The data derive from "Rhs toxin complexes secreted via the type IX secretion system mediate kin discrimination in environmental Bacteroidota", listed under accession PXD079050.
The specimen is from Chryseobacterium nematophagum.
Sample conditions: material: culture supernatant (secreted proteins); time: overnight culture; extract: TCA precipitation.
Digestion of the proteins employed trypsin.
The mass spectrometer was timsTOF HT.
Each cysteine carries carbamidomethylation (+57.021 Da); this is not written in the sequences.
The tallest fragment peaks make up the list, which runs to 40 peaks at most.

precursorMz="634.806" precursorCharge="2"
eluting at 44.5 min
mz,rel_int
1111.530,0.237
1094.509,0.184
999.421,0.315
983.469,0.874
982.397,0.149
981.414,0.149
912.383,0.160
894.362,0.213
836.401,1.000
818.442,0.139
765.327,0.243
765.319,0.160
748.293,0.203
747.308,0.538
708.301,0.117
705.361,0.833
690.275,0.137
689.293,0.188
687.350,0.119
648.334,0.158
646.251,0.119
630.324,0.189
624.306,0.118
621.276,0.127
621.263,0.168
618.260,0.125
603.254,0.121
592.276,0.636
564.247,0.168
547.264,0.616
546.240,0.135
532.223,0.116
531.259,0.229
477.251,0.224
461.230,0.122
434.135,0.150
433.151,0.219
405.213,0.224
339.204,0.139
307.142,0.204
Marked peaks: y(2)+ (307.142) | y(4)+ (477.251) | b(5)-H2O+ (546.240) | b(5)+ (564.247) | y(5)+ (592.276) | y(6)-H2O+ (687.350) | y(6)+ (705.361) | y(7)+ (836.401) | y(8)+ (983.469) | y(9)-H2O+ (1094.509)
Shortlist:
  GVQ(deam)FMLDAVCK (doubtful)
  GVQFMLDAVCK as its M+1 isotope (doubtful)
The extra dalton could be deamidation or an isotope peak.
Observed mass: 1267.597 Da